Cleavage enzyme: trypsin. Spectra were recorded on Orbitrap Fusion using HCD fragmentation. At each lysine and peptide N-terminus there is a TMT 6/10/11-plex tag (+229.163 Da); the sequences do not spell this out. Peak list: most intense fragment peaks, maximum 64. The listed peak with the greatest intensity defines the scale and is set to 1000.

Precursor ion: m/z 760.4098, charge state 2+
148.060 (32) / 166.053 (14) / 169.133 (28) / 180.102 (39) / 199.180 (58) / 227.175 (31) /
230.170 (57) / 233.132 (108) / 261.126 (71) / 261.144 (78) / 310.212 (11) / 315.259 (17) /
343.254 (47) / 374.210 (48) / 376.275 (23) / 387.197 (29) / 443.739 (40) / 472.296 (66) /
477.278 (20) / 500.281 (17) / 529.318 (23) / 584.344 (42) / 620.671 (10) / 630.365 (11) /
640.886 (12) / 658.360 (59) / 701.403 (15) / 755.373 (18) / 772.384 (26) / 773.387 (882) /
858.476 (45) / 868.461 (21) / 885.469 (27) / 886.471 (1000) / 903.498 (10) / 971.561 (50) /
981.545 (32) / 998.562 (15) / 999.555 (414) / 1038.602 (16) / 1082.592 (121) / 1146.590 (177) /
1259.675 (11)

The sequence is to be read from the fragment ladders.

The precursor sits at m/z 760.4098 with charge 2+, so the neutral mass is 1518.805 Da.

b series (read from the N-terminus; start 1.007, a proton):
b1 343.254: +342.247 = L/I with the terminal +229.16
b2 472.296: +129.042 = E
b3 529.318: +57.022 = G
b4 658.360: +129.042 = E
b5 773.387: +115.027 = D
b6 886.471: +113.084 = L/I
b7 999.555: +113.084 = L/I
b8 1146.590: +147.035 = M(+15.99)
b9 1259.675: +113.085 = L/I
Last b ion to MH+ minus water: 242.13 = a gap (could be E + L/I, in either order)

Partial sequence: LEGEDLLM[Oxidation]L[242.13]. Any L could be I.

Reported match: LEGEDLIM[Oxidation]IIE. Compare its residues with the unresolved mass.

242.13: IE, 242.127 by calculation
Calculated mass 1518.805 Da; observed 1518.805 Da.

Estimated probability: 99%
Annotation:
* 148.060 = y(1)
* 261.144 = y(2)
* 343.254 = b(1)
* 472.296 = b(2)
* 529.318 = b(3)
* 658.360 = b(4)
* 773.387 = b(5)
* 886.471 = b(6)
* 999.555 = b(7)
* 1146.590 = b(8)
* 1259.675 = b(9)
* 755.373 = b(5)-H2O
* 868.461 = b(6)-H2O
* 981.545 = b(7)-H2O
* 1082.592 = b(8)-CH4SO
* 315.259 = a(1)
* 630.365 = a(4)
* 858.476 = a(6)
* 971.561 = a(7)
* 199.180 = LI-CO internal
* 227.175 = LI internal
* 233.132 = IM[Oxidation]-CO internal
* 261.126 = IM[Oxidation] internal
* 374.210 = LIM[Oxidation] internal
* 230.170 = whole tag